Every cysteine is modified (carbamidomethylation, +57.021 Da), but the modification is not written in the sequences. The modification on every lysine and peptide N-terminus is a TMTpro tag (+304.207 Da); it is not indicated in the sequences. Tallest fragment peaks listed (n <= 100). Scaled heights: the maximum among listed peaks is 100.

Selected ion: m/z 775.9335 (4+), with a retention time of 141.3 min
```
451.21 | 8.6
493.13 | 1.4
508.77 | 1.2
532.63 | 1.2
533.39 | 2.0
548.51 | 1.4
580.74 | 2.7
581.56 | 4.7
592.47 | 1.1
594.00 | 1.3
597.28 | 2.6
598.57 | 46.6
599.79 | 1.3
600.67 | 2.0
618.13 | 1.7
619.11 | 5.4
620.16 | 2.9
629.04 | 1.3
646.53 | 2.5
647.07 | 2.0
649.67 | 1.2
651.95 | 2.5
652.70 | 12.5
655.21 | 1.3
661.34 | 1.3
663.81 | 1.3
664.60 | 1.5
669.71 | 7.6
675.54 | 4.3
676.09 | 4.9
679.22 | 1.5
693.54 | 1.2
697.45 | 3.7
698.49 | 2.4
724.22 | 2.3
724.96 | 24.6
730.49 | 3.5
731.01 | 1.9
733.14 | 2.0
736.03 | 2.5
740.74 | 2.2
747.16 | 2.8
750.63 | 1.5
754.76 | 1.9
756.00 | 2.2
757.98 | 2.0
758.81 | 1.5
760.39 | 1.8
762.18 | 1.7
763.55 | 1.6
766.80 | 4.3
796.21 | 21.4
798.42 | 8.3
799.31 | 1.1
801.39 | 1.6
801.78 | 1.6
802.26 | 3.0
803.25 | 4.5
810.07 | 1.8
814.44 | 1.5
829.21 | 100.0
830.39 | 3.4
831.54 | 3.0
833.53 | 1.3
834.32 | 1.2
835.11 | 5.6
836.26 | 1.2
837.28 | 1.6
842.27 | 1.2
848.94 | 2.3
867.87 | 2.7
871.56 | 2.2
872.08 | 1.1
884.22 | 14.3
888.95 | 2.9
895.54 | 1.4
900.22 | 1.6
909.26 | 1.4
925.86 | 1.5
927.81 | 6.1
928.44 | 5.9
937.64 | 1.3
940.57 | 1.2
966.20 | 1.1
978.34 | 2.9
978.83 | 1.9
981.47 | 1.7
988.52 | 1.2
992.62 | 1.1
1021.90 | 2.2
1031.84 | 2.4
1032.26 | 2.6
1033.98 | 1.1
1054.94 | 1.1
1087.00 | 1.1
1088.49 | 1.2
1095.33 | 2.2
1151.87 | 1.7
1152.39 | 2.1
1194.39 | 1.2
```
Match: GMTENEVEDKLTSFITVFK, probability 99%
Mods: only the fixed ones
Calculated monoisotopic mass: 3099.6984 Da
Intensity explained: 16%
Backbone bonds with an ion: 5 of 18
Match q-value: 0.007
Source protein: Cullin-2 (Cul2, Q9D4H8)
Organism: Mus musculus
Order taken from the database: G1-K10, L11-I15
Assigned peaks:
y2	598.57
y1	451.21
y4	798.42
y3	697.45
b10(2+)	871.56
y4 isotope	799.31

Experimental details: Source species: Mus musculus. The proteins underwent trypsin digestion. Run on Orbitrap Eclipse, fragmented with CID. Fragment m/z values are accurate only to about 0.5.